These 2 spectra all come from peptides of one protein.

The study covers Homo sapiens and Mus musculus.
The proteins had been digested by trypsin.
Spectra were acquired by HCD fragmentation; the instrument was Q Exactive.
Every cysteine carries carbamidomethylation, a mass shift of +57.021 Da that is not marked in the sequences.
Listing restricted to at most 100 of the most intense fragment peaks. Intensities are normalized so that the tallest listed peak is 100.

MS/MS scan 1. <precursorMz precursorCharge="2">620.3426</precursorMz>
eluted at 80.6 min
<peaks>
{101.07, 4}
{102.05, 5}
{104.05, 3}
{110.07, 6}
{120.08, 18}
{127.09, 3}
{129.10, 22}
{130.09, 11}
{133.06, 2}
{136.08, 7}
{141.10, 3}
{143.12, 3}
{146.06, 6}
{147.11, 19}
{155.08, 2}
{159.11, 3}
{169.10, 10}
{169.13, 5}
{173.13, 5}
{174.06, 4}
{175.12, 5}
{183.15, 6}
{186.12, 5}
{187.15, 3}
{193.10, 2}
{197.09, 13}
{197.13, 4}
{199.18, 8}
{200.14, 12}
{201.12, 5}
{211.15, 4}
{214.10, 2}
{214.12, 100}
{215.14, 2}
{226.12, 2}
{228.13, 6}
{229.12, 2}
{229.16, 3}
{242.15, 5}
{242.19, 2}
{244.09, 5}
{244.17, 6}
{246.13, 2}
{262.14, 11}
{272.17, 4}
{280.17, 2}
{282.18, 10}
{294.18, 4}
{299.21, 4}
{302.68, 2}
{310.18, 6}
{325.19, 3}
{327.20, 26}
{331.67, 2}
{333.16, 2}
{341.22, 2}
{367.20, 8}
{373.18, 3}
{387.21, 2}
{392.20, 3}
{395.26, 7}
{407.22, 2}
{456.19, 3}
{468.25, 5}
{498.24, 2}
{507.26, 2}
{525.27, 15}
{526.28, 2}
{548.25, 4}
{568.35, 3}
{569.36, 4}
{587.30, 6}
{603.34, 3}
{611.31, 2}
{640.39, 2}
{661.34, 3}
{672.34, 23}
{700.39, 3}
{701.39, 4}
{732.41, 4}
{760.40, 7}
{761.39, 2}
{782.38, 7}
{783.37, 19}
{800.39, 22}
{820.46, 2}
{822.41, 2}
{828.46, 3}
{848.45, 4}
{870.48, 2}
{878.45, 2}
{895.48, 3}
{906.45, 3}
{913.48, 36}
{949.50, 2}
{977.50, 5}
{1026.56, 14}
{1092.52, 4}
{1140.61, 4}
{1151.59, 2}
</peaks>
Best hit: VNIIQFGTGYK
Match probability: 99%
Peak assignments: {"147.11": "y1", "310.18": "y2", "367.20": "y3", "468.25": "y4", "525.27": "y5", "672.34": "y6", "800.39": "y7", "913.48": "y8", "1026.56": "y9", "1140.61": "y10", "214.12": "b2", "327.20": "b3", "129.10": "y1-H2O", "130.09": "y1-NH3", "507.26": "y5-H2O", "782.38": "y7-H2O", "783.37": "y7-NH3", "197.09": "b2-NH3", "186.12": "a2", "299.21": "a3", "200.14": "int NI-CO", "228.13": "int NI", "242.15": "int IQ", "333.16": "int QFG", "101.07": "imm. Q", "120.08": "imm. F", "136.08": "imm. Y"}

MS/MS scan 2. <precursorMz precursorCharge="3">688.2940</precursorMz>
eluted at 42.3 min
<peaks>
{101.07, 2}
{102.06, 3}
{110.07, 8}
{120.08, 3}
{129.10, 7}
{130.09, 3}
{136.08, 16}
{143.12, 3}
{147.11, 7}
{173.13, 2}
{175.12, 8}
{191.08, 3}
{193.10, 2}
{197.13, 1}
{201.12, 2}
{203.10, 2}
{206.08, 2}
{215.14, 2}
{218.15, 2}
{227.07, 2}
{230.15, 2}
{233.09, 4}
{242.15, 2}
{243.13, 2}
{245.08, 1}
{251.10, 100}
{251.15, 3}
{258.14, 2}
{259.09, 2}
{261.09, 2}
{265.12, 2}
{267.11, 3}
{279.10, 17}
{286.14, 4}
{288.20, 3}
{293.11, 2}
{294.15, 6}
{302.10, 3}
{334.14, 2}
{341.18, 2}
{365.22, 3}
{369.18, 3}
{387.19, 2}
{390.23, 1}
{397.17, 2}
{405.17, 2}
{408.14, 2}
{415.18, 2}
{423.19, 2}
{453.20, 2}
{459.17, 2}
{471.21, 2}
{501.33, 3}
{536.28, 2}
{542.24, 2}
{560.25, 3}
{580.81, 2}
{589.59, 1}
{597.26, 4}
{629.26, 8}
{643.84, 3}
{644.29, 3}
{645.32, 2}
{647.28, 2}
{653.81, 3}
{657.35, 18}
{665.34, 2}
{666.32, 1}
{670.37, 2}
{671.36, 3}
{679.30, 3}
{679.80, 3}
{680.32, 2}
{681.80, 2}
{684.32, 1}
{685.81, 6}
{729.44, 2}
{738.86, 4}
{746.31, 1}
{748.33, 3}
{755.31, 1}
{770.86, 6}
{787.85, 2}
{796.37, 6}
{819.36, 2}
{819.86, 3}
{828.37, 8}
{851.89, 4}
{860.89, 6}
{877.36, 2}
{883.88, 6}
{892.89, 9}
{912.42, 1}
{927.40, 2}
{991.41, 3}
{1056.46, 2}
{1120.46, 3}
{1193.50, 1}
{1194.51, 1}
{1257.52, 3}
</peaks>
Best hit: DYEDGILHENETSHEM[Oxidation]K
Match probability: 99%
Peak assignments: {"147.11": "y1", "294.15": "y2", "423.19": "y3", "560.25": "y4", "647.28": "y5", "748.33": "y6", "991.41": "y8", "1120.46": "y9", "1257.52": "y10", "629.26": "y10++", "685.81": "y11++", "770.86": "y13++", "828.37": "y14++", "892.89": "y15++", "279.10": "b2", "408.14": "b3", "129.10": "y1-H2O", "130.09": "y1-NH3", "230.15": "y2-CH4SO", "542.24": "y4-H2O", "1056.46": "y9-CH4SO", "597.26": "y10-CH4SO++", "653.81": "y11-CH4SO++", "738.86": "y13-CH4SO++", "796.37": "y14-CH4SO++", "819.36": "y14-H2O++", "819.86": "y14-NH3++", "860.89": "y15-CH4SO++", "883.88": "y15-H2O++", "261.09": "b2-H2O", "251.10": "a2", "227.07": "int ED-H2O", "245.08": "int ED", "251.15": "int LH", "265.12": "int YE-CO", "267.11": "int HE", "286.14": "int DGI", "293.11": "int YE", "302.10": "int EDG", "415.18": "int EDGI", "102.06": "imm. E", "110.07": "imm. H", "136.08": "imm. Y"}

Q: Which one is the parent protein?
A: Protein mono-ADP-ribosyltransferase PARP4 (PARP4, Q9UKK3, Homo sapiens).